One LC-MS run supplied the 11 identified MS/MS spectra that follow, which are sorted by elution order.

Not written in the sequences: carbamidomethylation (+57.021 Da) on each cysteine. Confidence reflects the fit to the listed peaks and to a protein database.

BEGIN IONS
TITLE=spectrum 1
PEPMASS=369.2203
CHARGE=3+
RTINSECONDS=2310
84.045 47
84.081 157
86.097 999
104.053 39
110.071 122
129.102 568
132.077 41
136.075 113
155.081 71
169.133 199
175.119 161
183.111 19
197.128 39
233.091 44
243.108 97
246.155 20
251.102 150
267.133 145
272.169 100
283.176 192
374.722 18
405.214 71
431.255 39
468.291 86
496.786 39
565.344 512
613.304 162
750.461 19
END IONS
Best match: INQGKPPVPR, probability 0.99
Theoretical neutral mass: 1104.6404 Da
Precursor mass error: -1.2 ppm
Protein: Aerotaxis receptor (PP_2111, Q88L25)
Labelled peaks:
y1	175.119
y2	272.169
y4	468.291
y5	565.344
y5++	283.176
y7	750.461
y9++	496.786
internal-PV-CO	169.133
internal-PV	197.128
internal-NQ	243.108
Q-NH3 immonium	84.045
K-NH3 immonium	84.081
L/I immonium	86.097

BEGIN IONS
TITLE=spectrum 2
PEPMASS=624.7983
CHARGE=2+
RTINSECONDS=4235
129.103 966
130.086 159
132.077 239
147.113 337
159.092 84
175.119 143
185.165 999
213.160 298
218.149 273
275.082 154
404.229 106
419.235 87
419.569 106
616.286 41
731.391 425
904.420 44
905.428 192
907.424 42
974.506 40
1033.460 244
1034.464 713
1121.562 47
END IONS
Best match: NCDKPMVWAK, probability 0.99
Theoretical neutral mass: 1247.5791 Da
Precursor mass error: +2.4 ppm
Protein: Lipoprotein (PP_5449, A0A140FVZ9)
Labelled peaks:
y1	147.113
y2	218.149
y3	404.229
y6	731.391
y8	974.506
b2	275.082
y1-H2O	129.103
y1-NH3	130.086
prec-NH3++	616.286
W immonium	159.092

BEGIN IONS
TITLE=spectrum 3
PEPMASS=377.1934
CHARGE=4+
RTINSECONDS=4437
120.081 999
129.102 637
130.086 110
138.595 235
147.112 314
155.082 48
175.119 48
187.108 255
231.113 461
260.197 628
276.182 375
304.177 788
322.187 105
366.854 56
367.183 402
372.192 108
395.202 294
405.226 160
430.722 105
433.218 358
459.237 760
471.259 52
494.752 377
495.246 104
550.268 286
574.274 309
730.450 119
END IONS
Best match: EFLQAGASKDHFR, probability 0.99
Theoretical neutral mass: 1504.7423 Da
Precursor mass error: +1.5 ppm
Protein: DNA-directed RNA polymerase subunit beta (rpoB, Q88QP2)
Labelled peaks:
y1	175.119
y2	322.187
y4	574.274
y6++	395.202
y7++	430.722
y9++	494.752
y2-H2O	304.177
y10-NH3++	550.268
b3-H2O	372.192
F immonium	120.081

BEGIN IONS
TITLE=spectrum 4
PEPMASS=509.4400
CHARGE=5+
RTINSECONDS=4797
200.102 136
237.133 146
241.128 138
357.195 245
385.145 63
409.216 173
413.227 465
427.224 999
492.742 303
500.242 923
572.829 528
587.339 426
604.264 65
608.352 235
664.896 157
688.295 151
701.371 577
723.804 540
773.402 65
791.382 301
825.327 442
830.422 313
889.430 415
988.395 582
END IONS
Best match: VHTLHAGHMIAGDSKYGDEDFSR, probability 0.90
Theoretical neutral mass: 2542.1659 Da
Precursor mass error: -0.9 ppm
Protein: Pseudouridine synthase (rluC, A0A140FW35)
Labelled peaks:
y3	409.216
y7	825.327
y8	988.395
y12++	688.295
y13++	723.804
b2	237.133
b8++	427.224
b9++	492.742

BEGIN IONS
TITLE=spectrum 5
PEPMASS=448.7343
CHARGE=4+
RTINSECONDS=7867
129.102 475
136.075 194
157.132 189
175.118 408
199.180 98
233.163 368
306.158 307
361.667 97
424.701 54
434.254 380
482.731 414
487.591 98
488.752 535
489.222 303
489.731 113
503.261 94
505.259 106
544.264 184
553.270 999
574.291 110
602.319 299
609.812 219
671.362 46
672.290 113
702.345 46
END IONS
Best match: LFQNALEGVRDDMRK, probability 0.90
Theoretical neutral mass: 1790.9098 Da
Precursor mass error: -0.9 ppm
Protein: phosphoenolpyruvate--protein phosphotransferase (ptsP, Q88CN5)
Labelled peaks:
y3	434.254
y8++	488.752
y9++	553.270
y10++	609.812
y12++	702.345
b4	503.261
b5	574.291
y1-H2O	129.102
y9-H2O++	544.264
a2	233.163

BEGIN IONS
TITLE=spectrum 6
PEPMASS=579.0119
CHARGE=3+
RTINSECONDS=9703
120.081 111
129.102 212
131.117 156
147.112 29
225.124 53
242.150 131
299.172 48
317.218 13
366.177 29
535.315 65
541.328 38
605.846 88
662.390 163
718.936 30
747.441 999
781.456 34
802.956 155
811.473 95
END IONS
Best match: LQGLLETLRQPITPR, probability 0.90
Theoretical neutral mass: 1734.0152 Da
Precursor mass error: -0.8 ppm
Protein: Anthranilate synthase component 1 (trpE, P20579)
Labelled peaks:
y9++	541.328
y10++	605.846
y11++	662.390
y12++	718.936
y13++	747.441
y14++	811.473
b2	242.150
b3	299.172
y14-NH3++	802.956
b2-NH3	225.124

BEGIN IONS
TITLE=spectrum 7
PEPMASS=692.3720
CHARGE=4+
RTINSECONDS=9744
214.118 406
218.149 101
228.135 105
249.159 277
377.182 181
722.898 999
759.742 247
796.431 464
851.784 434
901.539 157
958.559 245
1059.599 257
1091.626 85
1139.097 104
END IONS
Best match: NVYLGEYTRPDGTKLTGPSLSSLVAK, probability 0.90
Theoretical neutral mass: 2765.4600 Da
Precursor mass error: -0.4 ppm
Protein: Imelysin-like domain-containing protein (PP_0913, Q88PD7)
Labelled peaks:
y2	218.149
y9	901.539
y10	958.559
y11	1059.599
y22++	1139.097
y22+++	759.742
y24+++	851.784
b2	214.118
b3	377.182

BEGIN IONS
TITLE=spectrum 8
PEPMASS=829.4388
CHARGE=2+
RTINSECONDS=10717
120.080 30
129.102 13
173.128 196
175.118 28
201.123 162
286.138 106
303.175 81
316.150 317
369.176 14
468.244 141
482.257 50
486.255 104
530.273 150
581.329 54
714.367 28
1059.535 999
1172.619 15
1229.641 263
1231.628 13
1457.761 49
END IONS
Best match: TVDIGLPTFAMHSIR, probability 0.99
Theoretical neutral mass: 1656.8658 Da
Precursor mass error: -1.6 ppm
Protein: Probable M18 family aminopeptidase 2 (apeB, Q88M44)
Labelled peaks:
y1	175.118
y6	714.367
y9	1059.535
y9++	530.273
y10	1172.619
y11	1229.641
y13	1457.761
b2	201.123
b3	316.150
b5	486.255
b5-H2O	468.244
b6-H2O	581.329
a2	173.128
internal-DIG	286.138
F immonium	120.080

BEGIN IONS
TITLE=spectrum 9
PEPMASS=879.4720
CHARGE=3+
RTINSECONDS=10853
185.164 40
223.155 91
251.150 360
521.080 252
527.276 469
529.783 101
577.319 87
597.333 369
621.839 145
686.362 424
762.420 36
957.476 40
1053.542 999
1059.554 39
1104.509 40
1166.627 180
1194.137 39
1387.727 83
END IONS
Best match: HLHVILEDTIAEVLPGHGLQTSTR, probability 0.90
Theoretical neutral mass: 2635.4082 Da
Precursor mass error: -5.3 ppm
Protein: NAD kinase (nadK, Q88LC3)
Labelled peaks:
y7	762.420
y10	1053.542
y10++	527.276
y11	1166.627
b2	251.150
b9++	529.783
b11++	621.839
b12++	686.362
b10-H2O++	577.319
a2	223.155

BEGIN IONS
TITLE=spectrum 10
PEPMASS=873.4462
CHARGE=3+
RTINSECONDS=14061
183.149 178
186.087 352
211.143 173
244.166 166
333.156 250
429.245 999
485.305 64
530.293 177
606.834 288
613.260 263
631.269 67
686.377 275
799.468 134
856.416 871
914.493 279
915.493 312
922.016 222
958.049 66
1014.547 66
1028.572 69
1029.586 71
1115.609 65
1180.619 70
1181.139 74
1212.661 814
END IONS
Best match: GQFVINLMTEAMAPTNTLSNPAAVK, probability 0.90
Theoretical neutral mass: 2617.3244 Da
Precursor mass error: -2.9 ppm
Protein: Poly(3-hydroxyalkanoate) polymerase 1 (phaA, Q88D25)
Labelled peaks:
y5	485.305
y7	686.377
y8	799.468
y10	1014.547
y11	1115.609
y12	1212.661
y12++	606.834
b2	186.087
b3	333.156

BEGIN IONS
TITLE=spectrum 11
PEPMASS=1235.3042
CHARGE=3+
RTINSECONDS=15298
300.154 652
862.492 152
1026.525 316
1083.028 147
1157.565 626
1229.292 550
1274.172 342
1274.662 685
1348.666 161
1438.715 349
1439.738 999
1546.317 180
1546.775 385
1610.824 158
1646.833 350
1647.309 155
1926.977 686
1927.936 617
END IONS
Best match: VAELAESKDVDGIVITHGTDTLEETAFFLNLVEK, probability 0.90
Theoretical neutral mass: 3702.8880 Da
Precursor mass error: +0.7 ppm
Protein: Glutaminase-asparaginase (ansB, Q88K39)
Labelled peaks:
y7	862.492
y12	1439.738
y17	1926.977
y19++	1083.028
y23++	1274.172
y26++	1438.715
y28++	1546.317
y29++	1610.824
b3	300.154
b11	1157.565
prec-H2O+++	1229.292

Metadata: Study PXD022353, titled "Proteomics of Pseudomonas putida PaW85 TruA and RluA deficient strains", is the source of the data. Species sampled: Pseudomonas putida KT2440. Sample conditions: strain: PaW85 (KT2440 isogenic); material: whole cells; genotype: wild type; medium: M9 glucose + casamino acids; time: mid-log phase. Proteins were proteolysed with trypsin. MS instrument: LTQ Orbitrap XL.